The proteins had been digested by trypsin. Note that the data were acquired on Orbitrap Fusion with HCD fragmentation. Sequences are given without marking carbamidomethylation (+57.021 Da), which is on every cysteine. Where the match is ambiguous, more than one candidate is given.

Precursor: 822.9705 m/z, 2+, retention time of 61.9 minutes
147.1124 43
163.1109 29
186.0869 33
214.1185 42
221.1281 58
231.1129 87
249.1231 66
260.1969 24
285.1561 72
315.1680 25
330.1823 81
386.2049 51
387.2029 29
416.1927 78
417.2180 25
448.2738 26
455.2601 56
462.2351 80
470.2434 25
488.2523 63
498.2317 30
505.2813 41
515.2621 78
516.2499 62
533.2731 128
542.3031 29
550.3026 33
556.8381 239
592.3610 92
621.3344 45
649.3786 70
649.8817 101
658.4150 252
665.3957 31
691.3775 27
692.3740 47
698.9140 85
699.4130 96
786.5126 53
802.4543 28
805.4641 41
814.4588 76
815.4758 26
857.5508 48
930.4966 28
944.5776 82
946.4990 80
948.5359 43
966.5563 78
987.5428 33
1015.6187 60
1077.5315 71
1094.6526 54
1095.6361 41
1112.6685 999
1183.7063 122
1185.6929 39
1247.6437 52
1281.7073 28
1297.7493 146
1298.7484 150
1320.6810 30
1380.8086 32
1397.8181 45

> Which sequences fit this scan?
1. FTVNAPASAKPITSLK: high, 99%

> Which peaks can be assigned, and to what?
m/z 147.1124: y1
m/z 260.1969: y2
m/z 448.2738: y4
m/z 658.4150: y6
m/z 786.5126: y7
m/z 857.5508: y8
m/z 944.5776: y9
m/z 1015.6187: y10
m/z 1112.6685: y11
m/z 556.8381: y11++
m/z 1183.7063: y12
m/z 592.3610: y12++
m/z 1297.7493: y13
m/z 649.3786: y13++
m/z 698.9140: y14++
m/z 249.1231: b2
m/z 462.2351: b4
m/z 533.2731: b5
m/z 1094.6526: y11-H2O
m/z 1095.6361: y11-NH3
m/z 231.1129: b2-H2O
m/z 330.1823: b3-H2O
m/z 515.2621: b5-H2O
m/z 516.2499: b5-NH3
m/z 221.1281: a2
m/z 505.2813: a5
m/z 814.4588: precursor-NH3++
m/z 186.0869: int. NA
m/z 214.1185: int. VN
m/z 285.1561: int. VNA
m/z 315.1680: int. TVN
m/z 386.2049: int. TVNA
m/z 455.2601: int. PASAK
m/z 649.8817: y13++ isotope
m/z 699.4130: y14++ isotope
m/z 1298.7484: y13 isotope

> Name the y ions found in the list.
y1, y2, y4, y6, y7, y8, y9, y10, y11, y12, y13 and y14.

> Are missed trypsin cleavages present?
None were missed.

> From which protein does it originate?
Transposase DDE domain-containing protein (FEAC_29680, A0A0D8FSU1), residues 420 to 435; it is shared, with other genes numbering 1.

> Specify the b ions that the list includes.
b2, b4 and b5.